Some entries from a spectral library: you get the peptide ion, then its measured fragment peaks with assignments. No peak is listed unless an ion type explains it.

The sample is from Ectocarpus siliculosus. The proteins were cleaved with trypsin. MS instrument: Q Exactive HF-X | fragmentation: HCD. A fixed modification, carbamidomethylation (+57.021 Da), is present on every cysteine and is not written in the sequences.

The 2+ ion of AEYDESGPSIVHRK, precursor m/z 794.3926
<pre>
(129.103,253) [y1-H2O]
(136.076,704) [Y immonium]
(173.092,479) [a2]
(201.087,999) [b2]
(245.077,179) [internal DE]
(279.098,262) [internal YD]
(303.216,397) [y2]
(364.152,131) [b3]
(390.129,128) [internal EYD-H2O]
(408.139,304) [internal EYD]
(440.274,678) [y3]
(447.271,158) [y8++]
(479.179,240) [b4]
(490.788,172) [y9++]
(495.170,114) [internal YDES]
(539.344,709) [y4]
(546.303,201) [y10-H2O++]
(555.308,368) [y10++]
(612.822,235) [y11++]
(694.351,662) [y12++]
(721.338,146) [b13++]
(758.877,149) [y13++]
(836.520,698) [y7]
(893.534,956) [y8]
(980.566,889) [y9]
(1109.603,382) [y10]
(1224.639,368) [y11]
</pre>
Estimated probability: 99%

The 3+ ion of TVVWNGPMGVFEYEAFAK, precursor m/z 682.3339
<pre>
(147.113,320) [y1]
(159.091,347) [W immonium]
(173.129,965) [a2]
(201.123,999) [b2]
(218.151,289) [y2]
(249.123,369) [internal FE-CO]
(277.118,199) [internal FE]
(300.192,212) [b3]
(364.151,180) [internal YEA]
(365.219,294) [y3]
(436.254,323) [y4]
(565.298,370) [y5]
(657.333,270) [b6]
(728.361,711) [y6]
(839.383,169) [y7-H2O]
(857.404,480) [y7]
(924.441,185) [b9-H2O]
(942.458,267) [b9]
(1004.477,957) [y8]
</pre>
Estimated probability: 99%

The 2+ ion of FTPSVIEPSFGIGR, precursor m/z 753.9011
<pre>
(120.081,459) [F immonium]
(175.119,140) [y1]
(221.128,263) [a2]
(249.123,242) [b2]
(733.397,999) [y7]
(862.440,505) [y8]
(975.523,620) [y9]
(1074.593,184) [y10]
(1161.625,208) [y11]
(1258.691,328) [y12]
</pre>
Estimated probability: 99%